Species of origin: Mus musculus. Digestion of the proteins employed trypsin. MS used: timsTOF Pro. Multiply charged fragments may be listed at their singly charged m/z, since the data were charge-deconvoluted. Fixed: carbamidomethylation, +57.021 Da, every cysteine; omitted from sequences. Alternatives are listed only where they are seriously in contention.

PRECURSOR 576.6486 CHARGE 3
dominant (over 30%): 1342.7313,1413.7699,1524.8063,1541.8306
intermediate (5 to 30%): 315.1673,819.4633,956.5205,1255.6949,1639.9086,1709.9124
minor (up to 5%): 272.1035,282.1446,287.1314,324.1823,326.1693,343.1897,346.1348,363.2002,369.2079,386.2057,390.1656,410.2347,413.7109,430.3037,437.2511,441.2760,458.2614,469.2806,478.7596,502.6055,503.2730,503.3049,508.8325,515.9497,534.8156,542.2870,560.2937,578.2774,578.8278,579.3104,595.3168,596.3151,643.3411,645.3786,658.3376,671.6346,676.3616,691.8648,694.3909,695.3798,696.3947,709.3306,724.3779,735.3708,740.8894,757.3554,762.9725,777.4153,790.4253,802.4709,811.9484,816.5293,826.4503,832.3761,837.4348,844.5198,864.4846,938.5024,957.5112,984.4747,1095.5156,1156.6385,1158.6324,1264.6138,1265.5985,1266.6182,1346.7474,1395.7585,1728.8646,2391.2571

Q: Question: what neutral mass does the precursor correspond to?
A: Subtract 1.00728 from the m/z and multiply the result by 3: 1726.924 Da.

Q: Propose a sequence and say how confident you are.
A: SVQASVK(+72.02)HPYEVAIK
Conf.: 0.90

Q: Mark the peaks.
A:
mz,ion
315.1673,b3
386.2057,b4
390.1656,PYE internal
410.2347,y7++
430.3037,y4
437.2511,VK(+72.02)H internal
458.2614,ASVK(+72.02) internal
478.7596,y8++
578.8278,y9++
811.9484,y14-H2O++
819.4633,y7
938.5024,y8-H2O
956.5205,y8
1156.6385,y9
1255.6949,y10
1342.7313,y11
1395.7585,y12-H2O
1413.7699,y12
1524.8063,y13-NH3
1541.8306,y13

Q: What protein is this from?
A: Peroxisomal bifunctional enzyme (Ehhadh, Q9DBM2), residues 234 to 248.

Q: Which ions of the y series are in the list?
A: y4, y7, y8, y9, y10, y11, y12 and y13.

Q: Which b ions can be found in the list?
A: b3 and b4.

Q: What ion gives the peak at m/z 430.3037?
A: The signal at m/z 430.3037 corresponds to y4, namely the last 4 residues (VAIK), charge 1+.